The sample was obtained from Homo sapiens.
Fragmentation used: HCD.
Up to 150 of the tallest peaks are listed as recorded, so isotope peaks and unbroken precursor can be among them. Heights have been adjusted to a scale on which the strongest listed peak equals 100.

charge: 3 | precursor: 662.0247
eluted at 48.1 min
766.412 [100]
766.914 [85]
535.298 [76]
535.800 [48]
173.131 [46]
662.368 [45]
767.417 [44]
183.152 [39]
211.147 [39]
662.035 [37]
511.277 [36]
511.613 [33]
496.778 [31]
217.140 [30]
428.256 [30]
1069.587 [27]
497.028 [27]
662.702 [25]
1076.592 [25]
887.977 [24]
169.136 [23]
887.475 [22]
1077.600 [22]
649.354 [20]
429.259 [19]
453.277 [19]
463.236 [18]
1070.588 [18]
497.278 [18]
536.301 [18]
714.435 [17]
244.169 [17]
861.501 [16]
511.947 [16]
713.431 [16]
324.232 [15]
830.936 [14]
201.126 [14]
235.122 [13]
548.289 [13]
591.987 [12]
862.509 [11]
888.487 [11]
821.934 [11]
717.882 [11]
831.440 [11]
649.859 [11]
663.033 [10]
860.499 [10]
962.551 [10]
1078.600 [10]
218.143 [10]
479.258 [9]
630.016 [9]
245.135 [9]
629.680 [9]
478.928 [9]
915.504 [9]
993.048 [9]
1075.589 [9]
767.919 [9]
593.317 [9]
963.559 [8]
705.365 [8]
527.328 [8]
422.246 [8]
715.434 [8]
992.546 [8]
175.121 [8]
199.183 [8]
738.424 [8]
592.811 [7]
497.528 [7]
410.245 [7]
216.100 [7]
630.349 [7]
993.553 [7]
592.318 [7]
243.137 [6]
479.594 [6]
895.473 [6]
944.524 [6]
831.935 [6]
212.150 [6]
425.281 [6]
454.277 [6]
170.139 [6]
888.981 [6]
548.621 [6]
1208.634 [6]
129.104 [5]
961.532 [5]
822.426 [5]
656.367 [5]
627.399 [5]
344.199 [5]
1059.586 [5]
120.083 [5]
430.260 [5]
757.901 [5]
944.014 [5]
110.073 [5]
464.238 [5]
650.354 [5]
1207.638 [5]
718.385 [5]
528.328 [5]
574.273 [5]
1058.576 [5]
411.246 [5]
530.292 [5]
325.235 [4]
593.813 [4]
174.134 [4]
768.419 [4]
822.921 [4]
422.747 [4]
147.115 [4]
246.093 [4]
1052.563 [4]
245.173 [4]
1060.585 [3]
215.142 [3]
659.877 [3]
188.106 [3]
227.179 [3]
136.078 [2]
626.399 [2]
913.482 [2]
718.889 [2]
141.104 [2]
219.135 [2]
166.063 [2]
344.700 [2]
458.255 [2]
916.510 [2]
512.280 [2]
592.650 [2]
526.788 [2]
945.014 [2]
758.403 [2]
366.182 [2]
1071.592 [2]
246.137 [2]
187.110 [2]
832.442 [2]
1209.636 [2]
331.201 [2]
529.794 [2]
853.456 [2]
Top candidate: PLLEPHLDPEAAEQIRR
Confidence in the match: high, 90%
Monoisotopic mass: 1983.0538 Da | Intensity explained: 57% | Bond coverage: 10 of 16 | From protein: Protein phosphatase 1 regulatory subunit 1A (PPP1R1A, Q13522) | Protein positions: 15-31 | Species: Homo sapiens | Measured neutral mass: 1983.052 Da | Residues whose order the peaks leave open: P9-E10, A11-R16
Ion assignments: immonium H = 110.073; y1 = 175.121; a2 = 183.152; internal LL-CO = 199.183; b2 = 211.147; b2 M+1 = 212.150; internal LE-CO = 215.142; internal LL = 227.179; internal PH = 235.122; internal LE = 243.137; b3 = 324.232; b3 M+1 = 325.235; b6^2 = 344.199; b6^2 M+1 = 344.700; internal HLD = 366.182; y7^2 = 422.246; y7^2 M+1 = 422.747; a4 = 425.281; b4 = 453.277; b4 M+1 = 454.277; b8^2 = 458.255; internal PHLD = 463.236; internal PHLD M+1 = 464.238; y9-NH3^2 = 526.788; y9^2 = 535.298; y9^2 M+1 = 535.800; y9^2 M+2 = 536.301; y15^3 = 591.987; y15^3 M+1 = 592.318; y15^3 M+2 = 592.650; y10^2 = 592.811; y10^2 M+1 = 593.317; y10^2 M+2 = 593.813; y16^3 = 629.680; y16^3 M+1 = 630.016; y16^3 M+2 = 630.349; y11^2 = 649.354; y11^2 M+1 = 649.859; prec^3 = 662.035; prec^3 M+1 = 662.368; prec^3 M+2 = 662.702; prec^3 M+3 = 663.033; y12^2 = 717.882; y12^2 M+1 = 718.385; y12^2 M+2 = 718.889; y13-NH3^2 = 757.901; y13-NH3^2 M+1 = 758.403; y13^2 = 766.412; y13^2 M+1 = 766.914; y13^2 M+2 = 767.417; y13^2 M+3 = 767.919; y14-H2O^2 = 821.934; y14^2 = 830.936; y14^2 M+1 = 831.440; y14^2 M+2 = 831.935; y14^2 M+3 = 832.442; y15^2 = 887.475; y15^2 M+1 = 887.977; b8 = 915.504; b8 M+1 = 916.510; y16^2 = 944.014; prec^2 = 992.546; prec^2 M+1 = 993.048; prec^2 M+2 = 993.553; y9-NH3 = 1052.563; y9 = 1069.587; y9 M+1 = 1070.588; y9 M+2 = 1071.592